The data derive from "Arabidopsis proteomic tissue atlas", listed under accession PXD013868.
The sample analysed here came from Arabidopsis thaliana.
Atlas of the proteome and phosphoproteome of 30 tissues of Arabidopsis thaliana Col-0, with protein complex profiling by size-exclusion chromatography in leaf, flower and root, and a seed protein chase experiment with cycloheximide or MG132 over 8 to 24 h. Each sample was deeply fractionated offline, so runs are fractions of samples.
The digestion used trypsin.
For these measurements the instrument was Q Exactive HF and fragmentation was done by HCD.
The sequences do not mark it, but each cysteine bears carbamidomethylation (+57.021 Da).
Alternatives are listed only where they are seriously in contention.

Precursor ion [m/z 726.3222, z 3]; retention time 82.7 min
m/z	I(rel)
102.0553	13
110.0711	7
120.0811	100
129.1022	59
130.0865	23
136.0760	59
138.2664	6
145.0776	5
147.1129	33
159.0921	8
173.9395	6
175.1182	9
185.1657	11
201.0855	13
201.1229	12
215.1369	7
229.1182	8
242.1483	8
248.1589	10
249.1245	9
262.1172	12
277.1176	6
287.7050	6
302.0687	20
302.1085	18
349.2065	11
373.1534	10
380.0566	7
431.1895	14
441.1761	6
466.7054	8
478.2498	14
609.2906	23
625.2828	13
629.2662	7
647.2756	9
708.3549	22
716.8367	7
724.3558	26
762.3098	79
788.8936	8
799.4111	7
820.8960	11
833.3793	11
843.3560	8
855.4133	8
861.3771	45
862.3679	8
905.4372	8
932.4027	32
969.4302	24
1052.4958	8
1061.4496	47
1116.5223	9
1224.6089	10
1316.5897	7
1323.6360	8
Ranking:
1. HGTYTSDVAEFNM[Oxidation]VMETTK - 55%
2. HGTYTSDVAEFNMVM[Oxidation]ETTK - 40%
Too few site-determining ions to place the modification firmly.
Neutral mass: 2175.945 Da
Peak annotations, assuming the first: 147.1129 = y1, 248.1589 = y2, 349.2065 = y3, 478.2498 = y4, 609.2906 = y5, 708.3549 = y6, 969.4302 = y8, 1116.5223 = y9, 1316.5897 = y11, 647.2756 = b6, 762.3098 = b7, 861.3771 = b8, 431.1895 = b8^2, 932.4027 = b9, 466.7054 = b9^2, 1061.4496 = b10, 129.1022 = y1-H2O, 130.0865 = y1-NH3, 905.4372 = y8-CH4SO, 629.2662 = b6-H2O, 843.3560 = b8-H2O, 833.3793 = a8, 201.0855 = AE internal, 249.1245 = EF-CO internal, 262.1172 = FN internal, 277.1176 = EF internal, 102.0553 = imm E, 110.0711 = imm H, 120.0811 = imm F, 136.0760 = imm Y